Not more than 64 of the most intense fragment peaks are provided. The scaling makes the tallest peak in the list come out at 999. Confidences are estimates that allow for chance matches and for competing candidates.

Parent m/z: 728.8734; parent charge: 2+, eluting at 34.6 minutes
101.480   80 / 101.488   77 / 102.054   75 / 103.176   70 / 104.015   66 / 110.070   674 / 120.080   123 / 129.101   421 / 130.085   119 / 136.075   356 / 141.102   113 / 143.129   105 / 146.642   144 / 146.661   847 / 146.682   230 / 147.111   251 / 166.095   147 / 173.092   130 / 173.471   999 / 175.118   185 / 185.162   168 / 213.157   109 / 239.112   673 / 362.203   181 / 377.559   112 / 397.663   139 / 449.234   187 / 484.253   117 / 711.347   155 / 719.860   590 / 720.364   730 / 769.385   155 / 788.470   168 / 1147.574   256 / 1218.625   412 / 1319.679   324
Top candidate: HTAGELQASLSNTK (prob. 90%)
Calculated monoisotopic mass: 1455.7318 Da
Precursor mass error: +0.3 ppm
Explained intensity: 52%
Backbone bonds with an ion: 6 of 13
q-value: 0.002
Peaks accounted for: 147.111 [y1 +K]; 362.203 [y3 +NT]; 449.234 [y4 +S]; 1147.574 [y11]; 1218.625 [y12 +A]; 1319.679 [y13 +T]; 239.112 [b2 +HT]; 129.101 [y1-18]; 130.085 [y1-17]; 719.860 [prec-18(2+)]; 720.364 [prec-17(2+)]; 173.092 [int. TA]; 102.054 [E immonium]; 110.070 [H immonium]

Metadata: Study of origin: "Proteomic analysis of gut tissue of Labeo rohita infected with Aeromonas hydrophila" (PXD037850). The biological source of the sample is Labeo rohita. Sample conditions: material: intestine tissue; treatment: vehicle (PBS injection); time: 48 hours post infection. Protease for the digest: trypsin. MS instrument: Orbitrap Fusion | fragmentation: HCD.